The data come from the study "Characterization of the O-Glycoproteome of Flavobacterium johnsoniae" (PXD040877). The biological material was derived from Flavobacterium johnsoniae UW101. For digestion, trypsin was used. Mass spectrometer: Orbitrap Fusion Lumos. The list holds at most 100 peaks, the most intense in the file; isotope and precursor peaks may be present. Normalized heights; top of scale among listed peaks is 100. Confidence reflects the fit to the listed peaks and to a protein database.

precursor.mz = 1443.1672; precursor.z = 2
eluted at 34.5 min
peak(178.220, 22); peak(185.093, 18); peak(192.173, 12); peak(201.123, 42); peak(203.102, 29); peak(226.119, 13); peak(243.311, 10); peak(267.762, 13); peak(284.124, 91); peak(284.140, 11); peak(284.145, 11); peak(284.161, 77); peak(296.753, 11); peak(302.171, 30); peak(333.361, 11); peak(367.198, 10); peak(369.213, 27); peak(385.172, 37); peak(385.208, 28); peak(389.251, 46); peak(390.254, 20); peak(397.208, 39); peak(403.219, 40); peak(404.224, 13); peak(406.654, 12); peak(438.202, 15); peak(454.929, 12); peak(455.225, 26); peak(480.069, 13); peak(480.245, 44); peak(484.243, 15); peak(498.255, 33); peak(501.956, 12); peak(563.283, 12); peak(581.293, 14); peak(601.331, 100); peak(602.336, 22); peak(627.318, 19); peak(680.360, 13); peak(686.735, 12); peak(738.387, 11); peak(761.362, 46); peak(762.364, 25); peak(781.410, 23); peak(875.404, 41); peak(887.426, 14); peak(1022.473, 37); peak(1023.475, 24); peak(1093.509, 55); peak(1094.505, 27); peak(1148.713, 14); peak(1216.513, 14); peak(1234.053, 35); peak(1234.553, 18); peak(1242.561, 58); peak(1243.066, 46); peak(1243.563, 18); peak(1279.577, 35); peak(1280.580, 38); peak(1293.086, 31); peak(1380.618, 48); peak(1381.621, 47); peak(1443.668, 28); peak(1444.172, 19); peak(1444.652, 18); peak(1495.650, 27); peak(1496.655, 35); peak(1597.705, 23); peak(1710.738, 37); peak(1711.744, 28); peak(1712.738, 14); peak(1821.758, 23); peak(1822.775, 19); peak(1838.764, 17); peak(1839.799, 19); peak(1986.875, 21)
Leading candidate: TTVTPADLTFQNTDTGEAFNC(cam)PDNKK
Match probability: 0.99
PTMs: carbamidomethylation on C21
Matched intensity: 65%
Bonds covered: 13 of 25
Stretches of unproven order: P5-Q11, N12-T13, G16-E17, P22-D23, N24-K26
Assignments: y_5 601.331, internal PAD 284.124, b_3-H2O 284.161, y_9 1093.509, y_12 1380.618, y_12+i 1381.621, y_3 389.251, y_6 761.362, internal TV 201.123, y_7 875.404, b_4 403.219, internal PADL 397.208, y_11+i 1280.580, y_8 1022.473, y_15 1710.738, internal TPAD 385.172, y_13+i 1496.655, y_11 1279.577, internal PADLT 498.255, b_3 302.171, b_2 203.102, b_4-H2O 385.208, y_15+i 1711.744, y_9+i 1094.505, internal VTPA 369.213, y_13 1495.650, internal PDNK 455.225, y_6+i 762.364, y_8+i 1023.475, b_8-H2O 781.410, y_16-NH3 1821.758, y_5+i 602.336, y_3+i 390.254, y_16-NH3+i 1822.775, b_2-H2O 185.093, y_15+2i 1712.738, b_4+i 404.224